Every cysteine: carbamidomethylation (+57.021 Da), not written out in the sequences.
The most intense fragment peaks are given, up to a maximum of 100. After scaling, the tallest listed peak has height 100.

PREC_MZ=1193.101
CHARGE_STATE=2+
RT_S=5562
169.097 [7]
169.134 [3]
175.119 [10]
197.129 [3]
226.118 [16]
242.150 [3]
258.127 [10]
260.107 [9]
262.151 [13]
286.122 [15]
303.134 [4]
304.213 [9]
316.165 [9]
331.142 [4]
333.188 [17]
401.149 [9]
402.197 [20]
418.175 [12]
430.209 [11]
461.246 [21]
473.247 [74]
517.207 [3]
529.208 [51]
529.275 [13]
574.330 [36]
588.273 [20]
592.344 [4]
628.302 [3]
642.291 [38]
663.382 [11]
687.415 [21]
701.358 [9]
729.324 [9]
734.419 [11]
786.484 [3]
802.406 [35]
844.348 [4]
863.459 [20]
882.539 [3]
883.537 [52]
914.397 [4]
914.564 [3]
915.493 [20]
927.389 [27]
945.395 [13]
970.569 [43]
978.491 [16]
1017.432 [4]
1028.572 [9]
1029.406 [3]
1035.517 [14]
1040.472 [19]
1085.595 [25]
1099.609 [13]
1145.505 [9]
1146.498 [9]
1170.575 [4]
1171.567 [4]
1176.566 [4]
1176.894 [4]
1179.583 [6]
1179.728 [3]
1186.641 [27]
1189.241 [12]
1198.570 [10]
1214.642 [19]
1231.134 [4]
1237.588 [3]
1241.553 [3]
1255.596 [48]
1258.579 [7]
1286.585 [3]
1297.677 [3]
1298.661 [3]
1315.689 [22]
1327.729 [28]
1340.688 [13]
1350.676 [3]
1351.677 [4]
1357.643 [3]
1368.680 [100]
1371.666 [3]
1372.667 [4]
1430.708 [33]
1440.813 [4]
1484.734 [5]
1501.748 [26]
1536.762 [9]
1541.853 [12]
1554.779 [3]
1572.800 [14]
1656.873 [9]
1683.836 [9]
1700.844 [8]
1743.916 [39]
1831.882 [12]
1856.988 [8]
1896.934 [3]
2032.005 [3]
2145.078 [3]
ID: (+26)-VCDQISDTILDALLTLDPNSR [0.90]
Intensity explained: 39%; Backbone bonds with an ion: 18 of 20; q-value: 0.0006; Protein: S-adenosylmethionine synthase (metK, P72871); Protein positions: 26-46; Neutral mass: 2384.187 Da; Order not shown by the fragments: V1-C2, P18-N19
Fragment matches: y1 (175.119); a2 (258.127); y2 (262.151); b2 (286.122); b3 (401.149); y4 (473.247); int. CDQI (517.207); b4 (529.208); y5 (588.273); b5 (642.291); y6 (701.358); b6 (729.324); y7 (802.406); b7 (844.348); y16-H2O 2+ (863.459); y8 (915.493); b8-H2O (927.389); b8 (945.395); y9 (1028.572); b9-H2O (1040.472); y10 (1099.609); b10 (1171.567); y11 (1214.642); b11 (1286.585); y12 (1327.729); b12 (1357.643); y13 (1440.813); y14 (1541.853); y15 (1656.873); y16 (1743.916); y17 (1856.988)

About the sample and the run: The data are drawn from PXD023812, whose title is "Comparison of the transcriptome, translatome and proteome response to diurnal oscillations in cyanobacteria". Sampled organism(s): Synechocystis sp. PCC 6803 substr. GT-I. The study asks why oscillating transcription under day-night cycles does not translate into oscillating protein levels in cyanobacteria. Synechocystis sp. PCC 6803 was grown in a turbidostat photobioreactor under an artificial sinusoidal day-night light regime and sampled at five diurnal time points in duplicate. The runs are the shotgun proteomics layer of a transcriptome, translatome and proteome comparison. Sample details: strain: PCC 6803 substrain GT-I; material: cells; medium: BG-11; setting: turbidostat photobioreactor, artificial day-night light regime, 7% CO2. Digest: trypsin. Fragmentation by HCD; spectra measured on Q Exactive HF.